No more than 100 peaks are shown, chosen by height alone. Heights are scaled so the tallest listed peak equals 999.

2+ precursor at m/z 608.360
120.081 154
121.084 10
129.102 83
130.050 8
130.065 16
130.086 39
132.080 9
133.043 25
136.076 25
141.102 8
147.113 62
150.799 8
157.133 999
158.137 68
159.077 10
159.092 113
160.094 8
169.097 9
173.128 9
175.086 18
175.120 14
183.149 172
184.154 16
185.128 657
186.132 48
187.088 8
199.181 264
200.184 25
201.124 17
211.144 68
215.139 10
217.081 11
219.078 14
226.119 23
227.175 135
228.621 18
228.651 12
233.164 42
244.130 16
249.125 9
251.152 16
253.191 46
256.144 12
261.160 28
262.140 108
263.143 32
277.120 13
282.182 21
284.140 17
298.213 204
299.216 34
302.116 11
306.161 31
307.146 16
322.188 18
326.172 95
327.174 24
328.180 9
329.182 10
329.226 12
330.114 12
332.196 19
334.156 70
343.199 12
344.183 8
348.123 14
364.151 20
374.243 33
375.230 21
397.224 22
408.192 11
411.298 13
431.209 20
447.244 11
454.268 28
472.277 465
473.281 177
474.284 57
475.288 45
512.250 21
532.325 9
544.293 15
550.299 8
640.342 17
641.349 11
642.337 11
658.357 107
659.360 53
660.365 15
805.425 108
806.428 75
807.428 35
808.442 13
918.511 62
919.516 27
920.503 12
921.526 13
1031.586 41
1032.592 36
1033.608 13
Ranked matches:
* AILIFWPLDK (confidence 99%)
Mods: none | Elemental formula: C62H94N12O13 | Monoisotopic mass: 1214.7063 Da | Bond coverage: 7 of 9 | Precursor neutral mass: 1214.705 Da
What each peak is:
- y1, 147.113
- y2, 262.140
- y4, 472.277
- y5, 658.357
- y6, 805.425
- y7, 918.511
- y8, 1031.586
- b2, 185.128
- b3, 298.213
- b4, 411.298
- y1-H2O, 129.102
- y1-NH3, 130.086
- y2-H2O, 244.130
- y4-H2O, 454.268
- y5-H2O, 640.342
- a2, 157.133
- PL-CO internal, 183.149
- IL-CO internal, 199.181
- PL internal, 211.144
- IL internal, 227.175
- IF-CO internal, 233.164
- WP-CO internal, 256.144
- IF internal, 261.160
- WP internal, 284.140
- FW-CO internal, 306.161
- PLD internal, 326.172
- FW internal, 334.156
- LIF internal, 374.243
- WPL internal, 397.224
- FWP internal, 431.209
- WPLD internal, 512.250
- IFWP internal, 544.293
- Imm-F, 120.081
- Imm-W, 159.092
- Imm-F+i, 121.084
- a2+i, 158.137
- Imm-W+i, 160.094
- PL-CO internal+i, 184.154
- b2+i, 186.132
- IL-CO internal+i, 200.184
- y2+i, 263.143
- b3+i, 299.216
- PLD internal+i, 327.174
- PLD internal+2i, 328.180
- y4+i, 473.281
- y4+2i, 474.284
- y5-H2O+i, 641.349
- y5+i, 659.360
- y5+2i, 660.365
- y6+i, 806.428
- y6+2i, 807.428
- y7+i, 919.516
- y8+i, 1032.592

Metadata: Peptides were generated by digestion with trypsin. Instrument = Q Exactive HF; fragmentation = HCD.